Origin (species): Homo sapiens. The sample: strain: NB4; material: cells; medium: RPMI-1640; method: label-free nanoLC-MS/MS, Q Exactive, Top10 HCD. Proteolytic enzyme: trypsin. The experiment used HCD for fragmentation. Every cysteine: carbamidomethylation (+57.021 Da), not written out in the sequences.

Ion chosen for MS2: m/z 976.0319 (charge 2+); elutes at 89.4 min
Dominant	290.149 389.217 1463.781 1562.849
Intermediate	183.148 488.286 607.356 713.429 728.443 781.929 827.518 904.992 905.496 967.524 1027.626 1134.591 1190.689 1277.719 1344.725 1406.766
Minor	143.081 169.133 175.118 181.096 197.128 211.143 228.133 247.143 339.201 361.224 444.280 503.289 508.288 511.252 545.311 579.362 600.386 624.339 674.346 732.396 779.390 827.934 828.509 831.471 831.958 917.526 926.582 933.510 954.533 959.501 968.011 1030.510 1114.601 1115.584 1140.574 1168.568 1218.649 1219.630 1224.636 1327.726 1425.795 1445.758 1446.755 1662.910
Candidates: {"(carb)-VFVVGESYTVVQRPSLK": "99%"}
Calculated mass: 1950.0575 Da; Cleavages seen: 13 of 16
Annotation: b2 (290.149) | y13 (1463.781) | b3 (389.217) | y14 (1562.849) | y11 (1277.719) | y9 (1027.626) | y7 (827.518) | y16++ 13C (905.496) | b4 (488.286) | y14++ (781.929) | y10 (1190.689) | y12 (1406.766) | prec-NH3++ (967.524) | y16++ (904.992) | y6 (728.443) | y13++ (732.396) | y8 (926.582) | b1 (143.081) | internal-FV (247.143) | a3 (361.224) | y4 (444.280) | y5 (600.386) | b5 (545.311) | y13-NH3 (1446.755) | y15++ (831.471) | b6 (674.346) | internal-VQ (228.133) | y13-H2O (1445.758)